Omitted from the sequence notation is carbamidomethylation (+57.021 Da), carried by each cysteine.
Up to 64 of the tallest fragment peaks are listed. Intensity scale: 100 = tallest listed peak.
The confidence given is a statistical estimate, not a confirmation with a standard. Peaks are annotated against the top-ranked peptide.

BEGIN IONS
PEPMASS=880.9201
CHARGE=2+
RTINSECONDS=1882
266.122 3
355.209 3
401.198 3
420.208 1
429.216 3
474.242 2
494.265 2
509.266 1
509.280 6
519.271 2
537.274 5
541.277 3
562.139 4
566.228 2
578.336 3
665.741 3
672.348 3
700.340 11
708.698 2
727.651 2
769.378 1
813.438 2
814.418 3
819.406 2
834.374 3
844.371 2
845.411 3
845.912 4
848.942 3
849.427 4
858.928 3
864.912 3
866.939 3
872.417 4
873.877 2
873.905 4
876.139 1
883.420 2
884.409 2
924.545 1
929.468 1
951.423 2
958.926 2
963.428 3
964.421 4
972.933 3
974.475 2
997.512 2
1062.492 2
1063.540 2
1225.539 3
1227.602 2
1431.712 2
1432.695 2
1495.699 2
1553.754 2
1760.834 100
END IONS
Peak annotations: 1495.70 = y(13); 845.41 = y(15) 2+; 266.12 = b(3); 537.27 = b(6); 700.34 = b(7); 813.44 = b(8); 1227.60 = b(12); 355.21 = y(3)-CH4SO; 401.20 = y(3)-H2O; 769.38 = y(7)-CH4SO; 884.41 = y(8)-CH4SO; 1431.71 = y(13)-CH4SO; 519.27 = b(6)-H2O; 509.28 = a(6); 672.35 = a(7); 872.42 = parent-NH3 2+; 1760.83 = parent; 845.91 = y(15) 2+ 13C
Candidates:
1. AHGGTLYLDEVADM[+15.9949]PR | fairly high, 90%
Calculated monoisotopic mass: 1759.8199 Da | Backbone bonds with an ion: 6 of 15 | Source protein: Nitrogen assimilation regulatory protein ntrX (ntrX, A0A0H3C963) | Location: 230-245 | Organism: Caulobacter vibrioides | Residues whose order the peaks leave open: H2-G3, G4-L6, D9-A12, D13-R16

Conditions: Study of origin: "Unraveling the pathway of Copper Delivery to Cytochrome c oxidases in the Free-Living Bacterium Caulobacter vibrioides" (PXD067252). Origin (species): Caulobacter vibrioides NA1000. Conditions of this sample: strain: NA1000; material: whole cells. The proteins underwent trypsin digestion. Spectra were acquired on timsTOF Pro.